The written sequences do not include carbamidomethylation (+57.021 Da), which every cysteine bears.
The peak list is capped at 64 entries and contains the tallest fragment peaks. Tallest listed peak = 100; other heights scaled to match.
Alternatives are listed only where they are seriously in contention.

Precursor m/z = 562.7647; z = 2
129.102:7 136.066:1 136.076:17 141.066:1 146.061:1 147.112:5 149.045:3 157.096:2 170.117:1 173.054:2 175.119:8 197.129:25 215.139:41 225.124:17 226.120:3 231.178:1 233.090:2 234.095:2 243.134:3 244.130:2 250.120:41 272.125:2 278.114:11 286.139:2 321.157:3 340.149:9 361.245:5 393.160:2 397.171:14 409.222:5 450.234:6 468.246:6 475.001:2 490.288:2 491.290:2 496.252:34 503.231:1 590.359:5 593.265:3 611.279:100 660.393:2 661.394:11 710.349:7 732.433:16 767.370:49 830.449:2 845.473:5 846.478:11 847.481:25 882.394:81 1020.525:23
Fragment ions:
175.12	y1 +R
409.22	y3 +AY
496.25	y4 +S
611.28	y5 +D
710.35	y6 +V
767.37	y7 +G
882.39	y8 +D
243.13	b2 +EL
321.16	y2-NH3
593.27	y5-H2O
225.12	b2-H2O
340.15	b3-H2O
397.17	b4-H2O
215.14	a2
129.10	GV-CO internal
157.10	GV internal
173.05	DG internal
272.13	DGV internal
286.14	LDG internal
136.08	Y immonium
ID: ELDGVDSAYR
Estimated confidence: 0.99
PTMs: none | Elemental formula: C47H73N13O19 | Bond coverage: 7 of 9 | Protein: glutaryl-CoA dehydrogenase (ETF) (LOC113498745, A0A7E5W243) | Organism: Trichoplusia ni

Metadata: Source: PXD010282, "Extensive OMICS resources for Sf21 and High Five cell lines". The study's record names Spodoptera frugiperda and Trichoplusia ni. Cell pellets lysed by sonication in RapiGest, reduced/alkylated, TCA precipitated, LysC/trypsin digested, HLB desalted, offline high-pH RP fractionation into 10 pooled fractions; nanoLC-MS/MS DDA HCD on Orbitrap Fusion Lumos. The sample: strain: High Five; material: cells; extract: tryptic peptides, high pH reversed-phase prefractionated; method: MaxQuant Andromeda peak list, HCD FTMS. The digesting enzyme was trypsin. Note that fragments of known charge are reported as if singly charged.